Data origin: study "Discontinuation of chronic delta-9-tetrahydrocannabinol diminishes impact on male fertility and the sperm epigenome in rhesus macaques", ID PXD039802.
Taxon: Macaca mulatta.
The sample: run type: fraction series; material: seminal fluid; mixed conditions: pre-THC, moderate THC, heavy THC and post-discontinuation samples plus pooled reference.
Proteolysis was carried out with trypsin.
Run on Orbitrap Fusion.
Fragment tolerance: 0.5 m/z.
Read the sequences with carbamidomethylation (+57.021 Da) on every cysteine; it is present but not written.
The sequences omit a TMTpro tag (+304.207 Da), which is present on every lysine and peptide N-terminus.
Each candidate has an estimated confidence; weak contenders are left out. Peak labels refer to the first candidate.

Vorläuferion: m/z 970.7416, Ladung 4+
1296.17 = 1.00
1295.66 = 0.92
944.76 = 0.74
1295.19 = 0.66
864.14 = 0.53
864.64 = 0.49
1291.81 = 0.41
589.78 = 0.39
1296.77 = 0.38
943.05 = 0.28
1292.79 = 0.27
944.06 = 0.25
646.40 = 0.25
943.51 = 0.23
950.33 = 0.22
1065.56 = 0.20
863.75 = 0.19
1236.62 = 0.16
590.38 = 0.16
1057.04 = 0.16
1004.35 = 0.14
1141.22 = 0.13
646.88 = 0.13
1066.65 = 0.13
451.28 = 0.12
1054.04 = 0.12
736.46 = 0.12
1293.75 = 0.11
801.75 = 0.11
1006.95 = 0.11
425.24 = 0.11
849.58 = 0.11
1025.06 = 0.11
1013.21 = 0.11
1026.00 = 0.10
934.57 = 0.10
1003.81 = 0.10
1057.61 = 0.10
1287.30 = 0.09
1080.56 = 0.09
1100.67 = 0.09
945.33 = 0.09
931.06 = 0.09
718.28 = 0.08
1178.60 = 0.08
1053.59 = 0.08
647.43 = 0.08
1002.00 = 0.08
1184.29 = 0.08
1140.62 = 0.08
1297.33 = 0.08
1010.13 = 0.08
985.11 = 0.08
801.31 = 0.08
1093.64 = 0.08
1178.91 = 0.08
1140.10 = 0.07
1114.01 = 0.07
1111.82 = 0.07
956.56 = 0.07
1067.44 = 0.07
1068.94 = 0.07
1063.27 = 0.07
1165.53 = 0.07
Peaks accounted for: y13^2 = 943.05, y16^2 +CSF = 1140.10, y19^2 +PNV = 1295.19, y19^3 = 864.14, b4 = 736.46, b5 +I = 849.58, b6 +T = 950.33, b7 +D = 1065.56, b8 +L = 1178.60, b9 +L = 1291.81, b7 13C = 1066.65, b9 13C = 1292.79
Hits: {"SQDTITDLLPNVCSFPMEKGPCQAYMIR": "fairly high"}
PTMs: only the fixed ones
Formula: C156[13C]14H273N39[15N]4O51S4
Termini: one end was not made by the enzyme
Order taken from the database: S1-T4, P10-V12, C13-F15, P16-R28